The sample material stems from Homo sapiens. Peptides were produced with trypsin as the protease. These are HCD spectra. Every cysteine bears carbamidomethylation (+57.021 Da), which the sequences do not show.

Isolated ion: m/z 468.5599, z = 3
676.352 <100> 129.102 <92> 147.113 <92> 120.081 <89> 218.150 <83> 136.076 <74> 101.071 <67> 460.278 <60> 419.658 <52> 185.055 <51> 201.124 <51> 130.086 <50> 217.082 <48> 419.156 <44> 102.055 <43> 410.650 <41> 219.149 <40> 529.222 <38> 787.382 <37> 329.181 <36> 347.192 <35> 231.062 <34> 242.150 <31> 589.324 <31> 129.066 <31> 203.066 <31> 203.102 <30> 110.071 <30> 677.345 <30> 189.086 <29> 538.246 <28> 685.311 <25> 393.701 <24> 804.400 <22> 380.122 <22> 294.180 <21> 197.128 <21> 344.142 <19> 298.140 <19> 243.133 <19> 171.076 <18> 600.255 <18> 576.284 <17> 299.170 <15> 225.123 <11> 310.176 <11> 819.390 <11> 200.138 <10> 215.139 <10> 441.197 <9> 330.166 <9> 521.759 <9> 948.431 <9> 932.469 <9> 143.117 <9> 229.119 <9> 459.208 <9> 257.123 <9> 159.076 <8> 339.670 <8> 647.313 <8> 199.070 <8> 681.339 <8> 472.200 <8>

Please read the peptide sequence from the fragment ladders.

For the precursor at m/z 468.5599 in charge state 3+, the neutral mass is 1402.658 Da.

The y-ion series, read from the C-terminus, with a start of 19.018 (water plus a proton):
y1 147.113: +128.095 = K
y2 218.150: +71.037 = A
y3 347.192: +129.042 = E
y4 460.278: +113.086 = L/I
y5 589.324: +129.046 = E
y6 676.352: +87.028 = S
y7 804.400: +128.048 = Q
y 932.469: +128.069 = a gap, perhaps Q, or A + G
Remainder from the last y ion to MH+: 471.20 = a gap, left open

b series, N-terminal end first, starting from the mass of a proton (1.007):
b2 231.062: +230.055 = possibly D + D
b3 344.142: +113.080 = L/I
b4 472.200: +128.058 = Q
b5 529.222: +57.022 = G
b6 600.255: +71.033 = A

From these steps alone: {230.055}LQGAQSELEAK. Each L may be isoleucine.

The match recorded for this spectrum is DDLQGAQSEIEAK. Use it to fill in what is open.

Gap 230.055 -> DD (230.054)
Peptide mass: 1402.658 Da (calculated).

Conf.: 99%
What each peak is: 676.35 [y6], 129.10 [y1-H2O], 147.11 [y1], 218.15 [y2], 101.07 [imm Q], 460.28 [y4], 201.12 [y2-NH3], 130.09 [y1-NH3], 217.08 [int SE], 102.06 [imm E], 529.22 [b5], 787.38 [y7-NH3], 329.18 [y3-H2O], 347.19 [y3], 231.06 [b2], 242.15 [int LQ], 589.32 [y5], 129.07 [int GA], 203.07 [a2], 189.09 [int SE-CO], 393.70 [y7-H2O++], 804.40 [y7], 344.14 [b3], 243.13 [int EI], 600.26 [b6], 299.17 [int LQG], 225.12 [int EI-H2O], 200.14 [y2-H2O], 215.14 [int EI-CO], 330.17 [y3-NH3], 521.76 [y10-H2O++], 932.47 [y9], 229.12 [int DL], 459.21 [int SEIE], 257.12 [int QGA], 199.07 [int SE-H2O], 472.20 [b4]